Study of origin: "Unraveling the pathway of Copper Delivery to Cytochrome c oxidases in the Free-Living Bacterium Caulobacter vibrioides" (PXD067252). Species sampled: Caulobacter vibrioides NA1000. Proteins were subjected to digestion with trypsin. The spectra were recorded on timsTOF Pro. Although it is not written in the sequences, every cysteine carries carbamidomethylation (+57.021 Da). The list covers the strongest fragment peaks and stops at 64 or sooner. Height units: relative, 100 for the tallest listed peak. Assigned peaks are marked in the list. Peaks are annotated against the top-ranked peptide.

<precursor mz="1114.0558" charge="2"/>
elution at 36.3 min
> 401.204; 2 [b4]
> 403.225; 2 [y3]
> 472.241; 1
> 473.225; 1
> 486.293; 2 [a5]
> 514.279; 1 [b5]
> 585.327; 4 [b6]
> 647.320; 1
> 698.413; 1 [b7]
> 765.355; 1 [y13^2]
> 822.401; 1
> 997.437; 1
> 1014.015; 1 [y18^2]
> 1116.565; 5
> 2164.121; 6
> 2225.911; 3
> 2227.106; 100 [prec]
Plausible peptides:
1. AETVLALPM[Oxidation]HPYLGAEDQQK (0.90)
Chemical formula: C98H155N25O32S
Error: -0.9 ppm
Cleavages seen: 6 of 19
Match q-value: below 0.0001
Species: Caulobacter vibrioides
Neutral mass: 2226.097 Da